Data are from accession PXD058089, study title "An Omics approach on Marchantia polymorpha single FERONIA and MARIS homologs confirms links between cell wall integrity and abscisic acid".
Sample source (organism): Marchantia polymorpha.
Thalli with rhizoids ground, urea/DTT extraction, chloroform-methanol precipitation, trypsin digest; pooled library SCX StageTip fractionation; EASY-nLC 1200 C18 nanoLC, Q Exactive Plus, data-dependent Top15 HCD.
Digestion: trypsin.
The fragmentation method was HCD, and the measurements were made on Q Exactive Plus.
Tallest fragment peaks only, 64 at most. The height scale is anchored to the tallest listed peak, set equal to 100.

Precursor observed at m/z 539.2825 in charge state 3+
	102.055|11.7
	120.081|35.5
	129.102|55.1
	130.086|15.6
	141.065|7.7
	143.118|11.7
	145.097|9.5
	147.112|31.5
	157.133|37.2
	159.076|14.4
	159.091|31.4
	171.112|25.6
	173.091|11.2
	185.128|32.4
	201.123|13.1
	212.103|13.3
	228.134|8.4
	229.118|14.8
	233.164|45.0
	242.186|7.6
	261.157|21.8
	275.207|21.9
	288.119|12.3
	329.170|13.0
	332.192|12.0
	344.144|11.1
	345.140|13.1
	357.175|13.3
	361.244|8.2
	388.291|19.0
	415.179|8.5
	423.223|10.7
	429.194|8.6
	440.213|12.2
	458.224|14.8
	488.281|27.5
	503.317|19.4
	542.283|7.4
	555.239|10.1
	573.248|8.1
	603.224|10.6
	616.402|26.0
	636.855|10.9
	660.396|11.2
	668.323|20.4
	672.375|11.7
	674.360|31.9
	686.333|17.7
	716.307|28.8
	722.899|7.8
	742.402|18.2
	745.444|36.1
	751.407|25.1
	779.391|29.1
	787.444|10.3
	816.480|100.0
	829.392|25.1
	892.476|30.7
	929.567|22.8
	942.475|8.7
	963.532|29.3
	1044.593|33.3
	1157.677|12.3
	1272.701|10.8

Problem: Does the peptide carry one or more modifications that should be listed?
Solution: The answer is no.

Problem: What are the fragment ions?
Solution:
- 102.055: imm. E
- 129.102: y1-H2O
- 130.086: y1-NH3
- 147.112: y1
- 159.091: imm. W
- 228.134: int. GVA
- 261.157: y2
- 329.170: y6-NH3++
- 332.192: y3
- 344.144: int. DDI
- 488.281: y5
- 603.224: b5
- 674.360: y6
- 716.307: b6
- 787.444: y7
- 829.392: b7
- 942.475: b8

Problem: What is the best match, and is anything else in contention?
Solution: KDEDDILIWGVANK (99%)

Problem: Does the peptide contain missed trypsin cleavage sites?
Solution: 1 missed: after K1.

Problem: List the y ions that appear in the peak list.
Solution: y1, y2, y3, y5, y6 and y7.